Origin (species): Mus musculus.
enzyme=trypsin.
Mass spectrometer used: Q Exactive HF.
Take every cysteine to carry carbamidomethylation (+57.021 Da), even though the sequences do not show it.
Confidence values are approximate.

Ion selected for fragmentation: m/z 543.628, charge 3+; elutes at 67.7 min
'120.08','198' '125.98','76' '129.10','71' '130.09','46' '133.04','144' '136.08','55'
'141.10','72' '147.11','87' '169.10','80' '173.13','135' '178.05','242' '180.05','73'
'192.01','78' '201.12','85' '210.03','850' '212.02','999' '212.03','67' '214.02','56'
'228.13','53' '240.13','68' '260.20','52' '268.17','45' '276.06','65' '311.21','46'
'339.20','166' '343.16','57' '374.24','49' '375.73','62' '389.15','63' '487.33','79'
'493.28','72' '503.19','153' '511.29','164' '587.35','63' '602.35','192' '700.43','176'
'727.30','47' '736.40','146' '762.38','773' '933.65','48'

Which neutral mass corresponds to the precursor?
The value is 1627.862 Da, the product of (m/z − 1.00728) and 3.

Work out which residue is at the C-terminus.
Lysine, symbol K.

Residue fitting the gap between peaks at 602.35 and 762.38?
Gap: 160.03 | Match: cysteine (C) with carbamidomethylation | Residue mass: 160.03

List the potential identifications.
1. APAVATVGSICDLNLK, probability 0.99

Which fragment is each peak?
147.11 [y1], 260.20 [y2], 374.24 [y3], 487.33 [y4], 602.35 [y5], 762.38 [y6], 169.10 [b2], 240.13 [b3], 339.20 [b4], 511.29 [b6], 129.10 [y1-H2O], 130.09 [y1-NH3], 493.28 [b6-H2O], 736.40 [b9-H2O], 141.10 [a2], 311.21 [a4], 268.17 [int PAV], 343.16 [int DLN], 389.15 [int ICD], 503.19 [int CDLN], 133.04 [immonium C(cam)]